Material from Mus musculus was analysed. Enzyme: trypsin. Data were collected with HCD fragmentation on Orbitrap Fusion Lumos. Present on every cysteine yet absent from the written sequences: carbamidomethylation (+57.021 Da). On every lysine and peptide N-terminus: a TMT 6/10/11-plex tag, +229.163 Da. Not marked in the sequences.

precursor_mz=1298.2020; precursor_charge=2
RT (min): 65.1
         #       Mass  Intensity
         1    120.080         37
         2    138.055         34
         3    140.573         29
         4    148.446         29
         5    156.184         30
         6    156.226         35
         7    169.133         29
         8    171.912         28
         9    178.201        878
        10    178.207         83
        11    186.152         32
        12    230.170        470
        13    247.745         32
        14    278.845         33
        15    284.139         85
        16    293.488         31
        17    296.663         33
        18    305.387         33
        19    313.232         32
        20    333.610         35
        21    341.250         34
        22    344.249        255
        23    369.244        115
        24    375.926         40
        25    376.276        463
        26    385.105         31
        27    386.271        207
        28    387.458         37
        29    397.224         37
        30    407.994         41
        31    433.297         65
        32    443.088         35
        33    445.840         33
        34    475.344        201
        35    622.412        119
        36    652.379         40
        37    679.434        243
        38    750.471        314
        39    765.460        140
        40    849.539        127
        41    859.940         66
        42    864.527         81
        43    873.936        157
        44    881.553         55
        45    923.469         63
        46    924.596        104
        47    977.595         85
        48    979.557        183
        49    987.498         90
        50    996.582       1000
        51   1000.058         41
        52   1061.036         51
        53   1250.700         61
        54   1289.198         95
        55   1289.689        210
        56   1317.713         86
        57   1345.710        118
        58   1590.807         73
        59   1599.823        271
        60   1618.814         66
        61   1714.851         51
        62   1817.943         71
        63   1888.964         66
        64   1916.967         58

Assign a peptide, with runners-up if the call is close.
{"RPWLVDYGESGEQVAGFVK": "very high, 99%"}

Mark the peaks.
{"b6": 996.582, "cleaved tag": 230.170, "y1": 376.276, "y5": 750.471, "y13": 1599.823, "y4": 679.434, "p-NH3 2+": 1289.689, "b1": 386.271, "y2": 475.344, "b6-NH3": 979.557, "b13 2+": 873.936, "b4-NH3": 765.460, "y6": 849.539, "y3": 622.412, "b9": 1345.710, "p-H2O 2+": 1289.198, "b16 2+": 987.498, "a9": 1317.713, "y7": 977.595, "internal PW": 284.139, "b5-NH3": 864.527, "a12": 1590.807, "a15": 1888.964, "b12": 1618.814, "b14 2+": 923.469, "y10": 1250.700, "b15": 1916.967, "b5": 881.553, "b17 2+": 1061.036, "y14": 1714.851, "b3-NH3": 652.379, "imm(F)": 120.080, "internal PWL": 397.224}

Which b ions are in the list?
b1, b5, b6, b9, b12, b13, b14, b15, b16 and b17.

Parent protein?
Lysosomal protective protein (Ctsa, P16675), residues 418 to 436.